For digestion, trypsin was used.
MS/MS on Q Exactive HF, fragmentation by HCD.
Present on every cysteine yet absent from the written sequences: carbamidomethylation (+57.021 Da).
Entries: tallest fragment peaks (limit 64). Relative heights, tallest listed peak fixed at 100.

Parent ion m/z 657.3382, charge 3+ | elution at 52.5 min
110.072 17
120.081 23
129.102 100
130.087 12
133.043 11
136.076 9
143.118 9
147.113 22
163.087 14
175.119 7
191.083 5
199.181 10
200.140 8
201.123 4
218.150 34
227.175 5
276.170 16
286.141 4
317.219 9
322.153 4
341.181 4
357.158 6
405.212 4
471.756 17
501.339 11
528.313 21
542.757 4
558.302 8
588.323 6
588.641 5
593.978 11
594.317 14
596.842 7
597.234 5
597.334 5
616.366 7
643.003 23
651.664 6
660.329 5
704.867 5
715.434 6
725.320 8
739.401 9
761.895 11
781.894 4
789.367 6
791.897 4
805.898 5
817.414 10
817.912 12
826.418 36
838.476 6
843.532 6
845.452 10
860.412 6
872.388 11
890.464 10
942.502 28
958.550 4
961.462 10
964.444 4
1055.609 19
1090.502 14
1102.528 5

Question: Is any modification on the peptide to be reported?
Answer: Yes, it is modified: carbamylation on the N-terminus.

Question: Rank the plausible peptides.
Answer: [Carbamyl]-FKENSEHPDKVDALVAK - fairly confident, 85% / other - doubtful, 15%

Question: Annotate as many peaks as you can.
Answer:
Imm-H: 110.072
Imm-F: 120.081
y1-H2O: 129.102
y1-NH3: 130.087
y1: 147.113
a1: 163.087
b1: 191.083
y2-H2O: 200.140
y2-NH3: 201.123
y2: 218.150
internal VDA: 286.141
y3: 317.219
internal PDK: 341.181
y5: 501.339
y10²⁺: 528.313
y11-NH3²⁺: 588.323
y16³⁺: 593.978
y16³⁺ M+1: 594.317
y11²⁺: 596.842
y6: 616.366
precursor-NH3³⁺: 651.664
y13²⁺: 704.867
y7: 715.434
y14²⁺: 761.895
y15-H2O²⁺: 817.414
y15-NH3²⁺: 817.912
y15²⁺: 826.418
y8: 843.532
y16²⁺: 890.464
y9: 958.550
y10: 1055.609